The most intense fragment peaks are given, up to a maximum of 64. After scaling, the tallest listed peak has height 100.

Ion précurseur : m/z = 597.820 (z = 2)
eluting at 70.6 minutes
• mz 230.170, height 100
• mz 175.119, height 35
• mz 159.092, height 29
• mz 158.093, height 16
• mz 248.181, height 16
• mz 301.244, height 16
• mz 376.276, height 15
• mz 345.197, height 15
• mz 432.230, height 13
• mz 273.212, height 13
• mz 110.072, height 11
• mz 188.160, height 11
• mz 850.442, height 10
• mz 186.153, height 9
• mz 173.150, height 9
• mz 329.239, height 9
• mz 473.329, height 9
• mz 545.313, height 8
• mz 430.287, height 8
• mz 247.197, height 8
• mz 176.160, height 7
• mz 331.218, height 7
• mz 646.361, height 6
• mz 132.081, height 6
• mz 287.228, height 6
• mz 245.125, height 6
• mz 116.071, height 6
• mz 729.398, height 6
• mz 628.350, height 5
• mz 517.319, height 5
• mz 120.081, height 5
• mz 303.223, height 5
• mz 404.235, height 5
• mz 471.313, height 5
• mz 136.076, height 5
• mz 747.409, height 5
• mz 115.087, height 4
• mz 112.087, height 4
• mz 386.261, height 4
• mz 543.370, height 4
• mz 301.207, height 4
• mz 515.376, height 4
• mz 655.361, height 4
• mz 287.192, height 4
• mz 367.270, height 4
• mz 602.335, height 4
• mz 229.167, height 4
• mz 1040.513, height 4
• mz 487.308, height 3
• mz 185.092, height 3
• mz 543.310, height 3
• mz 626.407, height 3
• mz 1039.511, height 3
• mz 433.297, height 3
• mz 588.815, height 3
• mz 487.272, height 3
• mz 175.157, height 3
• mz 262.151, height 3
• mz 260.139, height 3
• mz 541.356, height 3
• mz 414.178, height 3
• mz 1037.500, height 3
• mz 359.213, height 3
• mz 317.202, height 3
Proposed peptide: [+229.1629]-DSITTWSR
Estimated probability: 99%
Alternatives: -
Theoretical neutral mass: 1193.6243 Da
Intensity explained: 51%
Source protein: Small ribosomal subunit protein uS19c (rps19, Q4G361)
Taxon: Emiliania huxleyi
Neutral mass: 1193.625 Da
Residues the ladder does not order: none
What each peak is:
175.119 → y1
262.151 → y2
850.442 → y7
345.197 → b1
432.230 → b2
545.313 → b3
646.361 → b4
747.409 → b5
158.093 → y1-NH3
245.125 → y2-NH3
628.350 → b4-H2O
729.398 → b5-H2O
317.202 → a1
404.235 → a2
517.319 → a3
588.815 → precursor-H2O++
112.087 → immonium R-NH3
159.092 → immonium W
230.170 → cleaved tag

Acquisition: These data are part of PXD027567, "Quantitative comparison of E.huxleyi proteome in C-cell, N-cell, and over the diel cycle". Source species: Emiliania huxleyi. Digestion of the proteins employed trypsin. Instrument = Q Exactive HF; fragmentation = HCD.